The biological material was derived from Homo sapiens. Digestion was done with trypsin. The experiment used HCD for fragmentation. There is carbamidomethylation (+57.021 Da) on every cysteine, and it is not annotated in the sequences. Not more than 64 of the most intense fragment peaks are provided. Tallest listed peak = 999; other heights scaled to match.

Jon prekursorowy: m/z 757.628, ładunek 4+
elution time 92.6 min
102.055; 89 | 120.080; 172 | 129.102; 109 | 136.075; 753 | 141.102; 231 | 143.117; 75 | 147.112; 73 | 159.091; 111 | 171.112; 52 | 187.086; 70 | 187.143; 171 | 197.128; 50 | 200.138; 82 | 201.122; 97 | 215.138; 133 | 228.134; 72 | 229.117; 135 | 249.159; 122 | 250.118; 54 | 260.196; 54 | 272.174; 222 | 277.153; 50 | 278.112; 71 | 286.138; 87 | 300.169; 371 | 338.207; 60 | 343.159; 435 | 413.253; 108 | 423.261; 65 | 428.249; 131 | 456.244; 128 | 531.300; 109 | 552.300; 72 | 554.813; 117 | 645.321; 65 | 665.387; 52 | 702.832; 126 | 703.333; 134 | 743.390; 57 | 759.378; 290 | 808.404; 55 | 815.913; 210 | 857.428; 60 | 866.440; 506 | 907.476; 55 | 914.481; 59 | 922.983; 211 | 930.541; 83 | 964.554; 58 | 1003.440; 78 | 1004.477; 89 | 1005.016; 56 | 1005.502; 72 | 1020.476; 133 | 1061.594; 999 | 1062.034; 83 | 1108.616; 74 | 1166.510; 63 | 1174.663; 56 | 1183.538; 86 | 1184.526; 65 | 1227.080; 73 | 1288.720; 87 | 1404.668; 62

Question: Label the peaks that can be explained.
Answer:
m/z 147.112: y1
m/z 260.196: y2
m/z 423.261: y3
m/z 552.300: y4
m/z 665.387: y5
m/z 930.541: y7
m/z 645.321: y10++
m/z 1404.668: y11
m/z 702.832: y11++
m/z 759.378: y12++
m/z 815.913: y13++
m/z 866.440: y14++
m/z 922.983: y15++
m/z 300.169: b2
m/z 413.253: b3
m/z 1020.476: b8
m/z 1183.538: b9
m/z 129.102: y1-H2O
m/z 857.428: y14-H2O++
m/z 914.481: y15-NH3++
m/z 1003.440: b8-NH3
m/z 1166.510: b9-NH3
m/z 272.174: a2
m/z 187.143: int(LT-CO)
m/z 197.128: int(LT-H2O)
m/z 201.122: int(LD-CO)
m/z 215.138: int(LT)
m/z 229.117: int(LD)
m/z 249.159: int(LY-CO)
m/z 250.118: int(YN-CO)
m/z 277.153: int(LY)
m/z 278.112: int(YN)
m/z 102.055: immonium E
m/z 136.075: immonium Y
m/z 159.091: immonium W
m/z 703.333: y11++ 13C

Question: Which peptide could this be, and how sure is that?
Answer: LWLYNSENYLTLLDDEDHKLEYLK, 99%